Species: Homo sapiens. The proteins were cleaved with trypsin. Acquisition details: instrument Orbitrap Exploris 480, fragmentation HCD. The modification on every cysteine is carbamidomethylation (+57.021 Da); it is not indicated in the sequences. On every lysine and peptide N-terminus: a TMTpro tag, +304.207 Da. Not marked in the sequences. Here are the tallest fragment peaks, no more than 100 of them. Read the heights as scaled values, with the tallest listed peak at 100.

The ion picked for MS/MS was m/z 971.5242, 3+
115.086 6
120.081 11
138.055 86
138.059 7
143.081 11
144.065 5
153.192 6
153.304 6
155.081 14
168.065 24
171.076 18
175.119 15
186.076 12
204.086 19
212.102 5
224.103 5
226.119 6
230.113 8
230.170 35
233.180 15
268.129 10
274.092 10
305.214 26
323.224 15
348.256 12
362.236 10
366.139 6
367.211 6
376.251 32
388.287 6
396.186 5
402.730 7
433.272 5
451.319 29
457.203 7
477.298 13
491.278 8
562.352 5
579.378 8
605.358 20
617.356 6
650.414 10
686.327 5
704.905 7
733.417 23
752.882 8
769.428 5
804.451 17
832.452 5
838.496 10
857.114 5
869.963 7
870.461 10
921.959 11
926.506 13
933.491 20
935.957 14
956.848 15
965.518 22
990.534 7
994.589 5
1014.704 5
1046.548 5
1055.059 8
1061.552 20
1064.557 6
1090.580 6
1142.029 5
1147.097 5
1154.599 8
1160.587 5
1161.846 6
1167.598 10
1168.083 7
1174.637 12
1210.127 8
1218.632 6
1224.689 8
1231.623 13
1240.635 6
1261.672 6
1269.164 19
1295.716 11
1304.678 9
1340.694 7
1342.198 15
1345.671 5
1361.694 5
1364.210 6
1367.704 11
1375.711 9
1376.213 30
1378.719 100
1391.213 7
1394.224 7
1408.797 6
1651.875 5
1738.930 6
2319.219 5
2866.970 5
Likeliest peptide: ATQQAEQLSNELATERSTAQK (99%)
Modified residues: only the fixed ones; Chemical formula: C109[13C]14H208N32[15N]4O44; Calculated monoisotopic mass: 2911.5496 Da; Bonds covered: 18 of 20; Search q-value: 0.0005; From protein: Myosin-11 (MYH11, P35749); Location: 1762-1782; Neutral mass: 2911.551 Da
Assigned peaks: y(1) at 451.32, y(2) at 579.38, y(3) at 650.41, y(5) at 838.50, y(6) at 994.59, y(8) at 1224.69, y(9) at 1295.72, y(10) at 1408.80, y(10)^2+ at 704.91, y(11)^2+ at 769.43, y(12) at 1651.88, y(13) at 1738.93, y(13)^2+ at 869.96, y(14)^2+ at 926.51, y(15)^2+ at 990.53, y(16)^2+ at 1055.06, y(17)^2+ at 1090.58, y(18)^2+ at 1154.60, y(19)^2+ at 1218.63, y(20)^2+ at 1269.16, b(1) at 376.25, b(2) at 477.30, b(3) at 605.36, b(4) at 733.42, b(5) at 804.45, b(6) at 933.49, b(7) at 1061.55, b(8) at 1174.64, b(9) at 1261.67, b(10) at 1375.71, b(19)^2+ at 1167.60, b(20)^2+ at 1231.62, y(2)-NH3 at 562.35, y(16)-NH3^2+ at 1046.55, y(19)-NH3^2+ at 1210.13, a(1) at 348.26, precursor-H2O^3+ at 965.52, internal-QQAE at 457.20, cleaved tag at 305.21, y(13)^2+ 13C at 870.46